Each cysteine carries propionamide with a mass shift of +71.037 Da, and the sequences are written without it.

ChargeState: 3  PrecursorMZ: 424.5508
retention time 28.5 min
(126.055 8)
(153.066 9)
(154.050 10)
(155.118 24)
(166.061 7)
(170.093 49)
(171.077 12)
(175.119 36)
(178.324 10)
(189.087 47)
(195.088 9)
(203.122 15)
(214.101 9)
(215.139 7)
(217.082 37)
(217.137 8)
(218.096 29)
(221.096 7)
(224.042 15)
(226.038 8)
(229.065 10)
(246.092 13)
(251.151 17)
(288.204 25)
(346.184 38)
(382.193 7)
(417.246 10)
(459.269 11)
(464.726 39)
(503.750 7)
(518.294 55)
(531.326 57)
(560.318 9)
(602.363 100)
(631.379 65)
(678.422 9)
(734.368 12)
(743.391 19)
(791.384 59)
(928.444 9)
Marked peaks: 175.119 y1 +R, 346.184 y3 +GN, 459.269 y4 +I, 560.318 y5 +T, 734.368 y6 +C, 791.384 y7 +G, 928.444 y8 +H, 464.726 y8^2, 203.122 a2, 382.193 internal MLH
Match: VMLHGCTIGNR
Probability correct: 99%
Other contenders: none close
Mods: only the fixed ones; Chemical formula: C52H90N18O15S2; Calculated monoisotopic mass: 1270.6274 Da; Precursor error: +2.5 ppm; Intensity explained: 25%; Bonds covered: 7 of 10; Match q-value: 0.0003; Order taken from the database: V1-L3, G9-N10

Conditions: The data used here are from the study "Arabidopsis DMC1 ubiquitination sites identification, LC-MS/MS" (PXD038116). Sample conditions: organism: Arabidopsis thaliana; material: recombinant DMC1 protein purified from Escherichia coli; treatment: in vitro ubiquitination assay. Digest: trypsin. These spectra were measured on Orbitrap Fusion Lumos.